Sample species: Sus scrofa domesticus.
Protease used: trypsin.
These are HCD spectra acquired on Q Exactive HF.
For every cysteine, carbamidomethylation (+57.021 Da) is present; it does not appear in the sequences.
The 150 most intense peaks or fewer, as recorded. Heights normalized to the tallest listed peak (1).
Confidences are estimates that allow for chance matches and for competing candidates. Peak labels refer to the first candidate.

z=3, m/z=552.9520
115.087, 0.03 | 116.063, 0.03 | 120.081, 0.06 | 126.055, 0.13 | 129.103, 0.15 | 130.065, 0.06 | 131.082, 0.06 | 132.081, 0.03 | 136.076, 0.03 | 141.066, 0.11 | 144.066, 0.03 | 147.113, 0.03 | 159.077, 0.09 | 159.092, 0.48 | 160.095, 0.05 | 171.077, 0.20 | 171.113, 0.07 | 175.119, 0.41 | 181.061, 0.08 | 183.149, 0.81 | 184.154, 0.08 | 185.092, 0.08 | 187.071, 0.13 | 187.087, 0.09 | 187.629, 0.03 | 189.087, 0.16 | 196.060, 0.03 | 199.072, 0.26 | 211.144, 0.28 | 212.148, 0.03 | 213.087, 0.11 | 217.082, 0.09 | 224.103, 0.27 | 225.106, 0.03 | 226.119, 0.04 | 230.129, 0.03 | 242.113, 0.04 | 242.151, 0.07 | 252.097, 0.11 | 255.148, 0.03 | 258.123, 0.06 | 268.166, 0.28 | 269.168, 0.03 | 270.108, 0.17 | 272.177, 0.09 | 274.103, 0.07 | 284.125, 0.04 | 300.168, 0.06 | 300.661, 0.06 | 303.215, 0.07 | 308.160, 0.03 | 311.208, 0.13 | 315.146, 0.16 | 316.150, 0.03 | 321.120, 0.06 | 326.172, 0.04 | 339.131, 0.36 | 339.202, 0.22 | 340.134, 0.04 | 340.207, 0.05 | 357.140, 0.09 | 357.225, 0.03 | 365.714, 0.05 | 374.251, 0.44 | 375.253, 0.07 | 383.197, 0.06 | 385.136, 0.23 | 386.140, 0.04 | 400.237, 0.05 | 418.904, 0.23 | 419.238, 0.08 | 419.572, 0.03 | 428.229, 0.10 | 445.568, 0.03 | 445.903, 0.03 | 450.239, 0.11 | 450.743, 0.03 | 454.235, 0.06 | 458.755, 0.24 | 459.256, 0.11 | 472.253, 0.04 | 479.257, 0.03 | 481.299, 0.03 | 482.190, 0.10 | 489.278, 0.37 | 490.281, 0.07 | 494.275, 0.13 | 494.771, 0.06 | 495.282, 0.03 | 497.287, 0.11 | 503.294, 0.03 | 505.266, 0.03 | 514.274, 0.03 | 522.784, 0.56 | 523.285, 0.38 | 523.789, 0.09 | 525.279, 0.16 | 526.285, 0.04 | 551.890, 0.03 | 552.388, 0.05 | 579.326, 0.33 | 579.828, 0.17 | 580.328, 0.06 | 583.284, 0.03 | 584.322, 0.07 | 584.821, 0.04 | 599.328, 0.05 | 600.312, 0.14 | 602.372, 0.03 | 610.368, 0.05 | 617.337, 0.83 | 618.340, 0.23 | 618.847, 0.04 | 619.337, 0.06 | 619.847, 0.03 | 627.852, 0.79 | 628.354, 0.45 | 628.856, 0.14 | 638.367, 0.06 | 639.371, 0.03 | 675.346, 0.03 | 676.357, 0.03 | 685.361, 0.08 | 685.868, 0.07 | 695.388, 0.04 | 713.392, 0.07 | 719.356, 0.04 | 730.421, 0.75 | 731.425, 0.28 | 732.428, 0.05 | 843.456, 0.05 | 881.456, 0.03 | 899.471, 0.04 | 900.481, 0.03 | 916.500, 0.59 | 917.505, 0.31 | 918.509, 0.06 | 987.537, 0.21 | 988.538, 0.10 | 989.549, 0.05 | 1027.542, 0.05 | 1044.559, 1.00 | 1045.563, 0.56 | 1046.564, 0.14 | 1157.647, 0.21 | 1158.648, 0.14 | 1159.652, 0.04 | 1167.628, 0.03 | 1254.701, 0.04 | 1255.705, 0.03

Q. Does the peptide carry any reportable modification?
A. No modification to report.

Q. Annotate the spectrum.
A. 175.119 = y1 +R, 303.215 = y2 +K, 374.251 = y3 +A, 187.629 = y3++, 489.278 = y4 +D, 617.337 = y5 +Q, 730.421 = y6 +L, 365.714 = y6++, 916.500 = y7 +W, 458.755 = y7++, 987.537 = y8 +A, 494.275 = y8++, 1044.559 = y9 +G, 522.784 = y9++, 1157.647 = y10 +L, 579.326 = y10++, 1254.701 = y11 +P, 627.852 = y11++, 685.361 = y12++ +D, 217.082 = b2 +ES, 357.225 = y3-NH3, 472.253 = y4-NH3, 599.328 = y5-H2O, 600.312 = y5-NH3, 300.168 = y5-H2O++, 300.661 = y5-NH3++, 713.392 = y6-NH3, 899.471 = y7-NH3, 450.239 = y7-NH3++, 1027.542 = y9-NH3, 514.274 = y9-NH3++, 199.072 = b2-H2O, 270.108 = b3-H2O, 385.136 = b4-H2O, 482.190 = b5-H2O, 189.087 = a2, 131.082 = int(SA-CO), 141.066 = int(SA-H2O), 159.077 = int(SA), 171.113 = int(LG), 183.149 = int(PL-CO), 185.092 = int(DP-CO), 187.071 = int(AD), 211.144 = int(PL), 213.087 = int(DP), 230.129 = int(AW-CO), 242.151 = int(LQ), 258.123 = int(AW), 268.166 = int(PLG), 274.103 = int(SAD), 284.125 = int(ADP), 315.146 = int(GAW), 326.172 = int(DPL), 339.202 = int(PLGA), 428.229 = int(WLQ), 525.279 = int(PLGAW), 638.367 = int(PLGAWL), 159.092 = imm(W), 160.095 = imm(W) M+1, 184.154 = int(PL-CO) M+1, 212.148 = int(PL) M+1, 269.168 = int(PLG) M+1, 316.150 = int(GAW) M+1, 340.207 = int(PLGA) M+1, 375.253 = y3 M+1, 386.140 = b4-H2O M+1, 450.743 = y7-NH3++ M+1, 459.256 = y7++ M+1, 490.281 = y4 M+1, 523.285 = y9++ M+1, 523.789 = y9++ M+2, 526.285 = int(PLGAW) M+1, 579.828 = y10++ M+1, 580.328 = y10++ M+2, 618.340 = y5 M+1, 628.354 = y11++ M+1, 628.856 = y11++ M+2, 639.371 = int(PLGAWL) M+1, 685.868 = y12++ M+1, 731.425 = y6 M+1, 732.428 = y6 M+2, 900.481 = y7-NH3 M+1, 917.505 = y7 M+1, 918.509 = y7 M+2, 988.538 = y8 M+1, 989.549 = y8 M+2, 1045.563 = y9 M+1, 1046.564 = y9 M+2, 1158.648 = y10 M+1, 1159.652 = y10 M+2, 1255.705 = y11 M+1

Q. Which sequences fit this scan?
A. ESADPLGAWLQDAKR
Estimated confidence: 99%
Not ruled out: nothing close

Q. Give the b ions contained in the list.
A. b2.